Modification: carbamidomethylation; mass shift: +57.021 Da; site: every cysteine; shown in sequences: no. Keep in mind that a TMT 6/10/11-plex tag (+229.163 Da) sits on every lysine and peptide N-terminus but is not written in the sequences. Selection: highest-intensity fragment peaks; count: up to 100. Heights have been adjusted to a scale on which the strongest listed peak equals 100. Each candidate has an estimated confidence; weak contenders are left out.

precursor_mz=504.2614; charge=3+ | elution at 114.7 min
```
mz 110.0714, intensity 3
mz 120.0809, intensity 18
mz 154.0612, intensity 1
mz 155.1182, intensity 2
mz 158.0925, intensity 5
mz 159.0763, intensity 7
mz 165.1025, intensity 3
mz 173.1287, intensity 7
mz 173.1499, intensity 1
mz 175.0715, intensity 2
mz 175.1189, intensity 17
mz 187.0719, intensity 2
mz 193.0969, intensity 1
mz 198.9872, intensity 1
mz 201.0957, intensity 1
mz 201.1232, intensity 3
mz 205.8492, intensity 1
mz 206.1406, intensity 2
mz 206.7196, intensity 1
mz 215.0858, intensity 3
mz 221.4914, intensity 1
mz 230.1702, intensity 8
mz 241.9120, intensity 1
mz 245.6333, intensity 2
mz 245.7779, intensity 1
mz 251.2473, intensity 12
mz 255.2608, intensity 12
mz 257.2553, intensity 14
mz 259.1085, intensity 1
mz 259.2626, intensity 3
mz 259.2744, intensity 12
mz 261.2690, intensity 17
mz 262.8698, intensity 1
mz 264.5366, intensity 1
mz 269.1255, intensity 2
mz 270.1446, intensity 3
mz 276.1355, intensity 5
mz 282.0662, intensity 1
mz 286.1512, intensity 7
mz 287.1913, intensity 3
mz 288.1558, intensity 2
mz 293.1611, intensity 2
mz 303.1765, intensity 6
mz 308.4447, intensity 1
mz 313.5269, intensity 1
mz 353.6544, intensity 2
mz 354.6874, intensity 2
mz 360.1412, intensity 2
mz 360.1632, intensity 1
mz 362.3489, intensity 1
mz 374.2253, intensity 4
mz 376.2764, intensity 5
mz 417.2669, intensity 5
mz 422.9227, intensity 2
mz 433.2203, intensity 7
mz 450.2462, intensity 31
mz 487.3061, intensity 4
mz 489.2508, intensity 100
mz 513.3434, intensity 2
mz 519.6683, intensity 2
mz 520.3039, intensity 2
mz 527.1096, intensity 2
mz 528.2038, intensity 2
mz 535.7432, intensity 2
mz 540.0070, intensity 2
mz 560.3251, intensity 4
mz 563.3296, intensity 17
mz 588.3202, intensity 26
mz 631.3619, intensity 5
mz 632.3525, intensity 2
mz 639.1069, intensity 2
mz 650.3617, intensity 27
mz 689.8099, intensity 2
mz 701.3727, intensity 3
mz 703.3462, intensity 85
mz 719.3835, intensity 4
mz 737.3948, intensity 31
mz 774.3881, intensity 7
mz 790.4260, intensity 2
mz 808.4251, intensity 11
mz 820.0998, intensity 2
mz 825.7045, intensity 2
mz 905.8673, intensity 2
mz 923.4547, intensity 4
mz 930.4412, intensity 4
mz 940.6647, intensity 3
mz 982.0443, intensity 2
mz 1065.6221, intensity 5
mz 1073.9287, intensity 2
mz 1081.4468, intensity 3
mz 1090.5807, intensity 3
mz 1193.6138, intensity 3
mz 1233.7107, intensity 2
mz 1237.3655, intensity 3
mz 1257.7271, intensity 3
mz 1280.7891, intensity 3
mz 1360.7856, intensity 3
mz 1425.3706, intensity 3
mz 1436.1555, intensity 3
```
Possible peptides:
  GSDVDASSLFQR: 0.99
Formula: C61[13C]4H104N17[15N]O23
Calculated mass: 1509.7626 Da
Error: -0.2 ppm
Intensity explained: 69%
Bonds covered: 11 of 11
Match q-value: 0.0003
Measured neutral mass: 1509.762 Da
Labelled peaks: 175.1189 (y1), 303.1765 (y2), 450.2462 (y3), 563.3296 (y4), 650.3617 (y5), 737.3948 (y6), 808.4251 (y7), 923.4547 (y8), 287.1913 (b1), 374.2253 (b2), 489.2508 (b3), 588.3202 (b4), 703.3462 (b5), 774.3881 (b6), 158.0925 (y1-NH3), 286.1512 (y2-NH3), 433.2203 (y3-NH3), 632.3525 (y5-H2O), 719.3835 (y6-H2O), 790.4260 (y7-H2O), 930.4412 (b8-H2O), 560.3251 (a4), 159.0763 (int AS), 173.1287 (int SL-CO), 175.0715 (int SS), 187.0719 (int DA), 201.1232 (int SL), 270.1446 (int SSL-H2O), 276.1355 (int FQ), 288.1558 (int SSL), 120.0809 (Imm-F), 230.1702 (intact tag)

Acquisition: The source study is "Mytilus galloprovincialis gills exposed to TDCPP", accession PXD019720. The sample was prepared from Mytilus galloprovincialis. Gill proteins extracted in urea/thiourea/CHAPS, pooled (4 gills), acetone-precipitated, reduced, alkylated, trypsin-digested, TMT6plex-labelled, high-pH reversed-phase fractionated (8 fractions); nanoLC-MS/MS on an LTQ Orbitrap Elite. Recorded for this sample: run type: fraction series; material: gills; mixed conditions: control, solvent control (acetone) and TDCPP 10 µg/L at 7 and 28 days; extract: high pH reversed-phase peptide fraction; fraction: fraction 4. The proteins underwent trypsin digestion. What were the spectra measured on? LTQ Orbitrap Elite.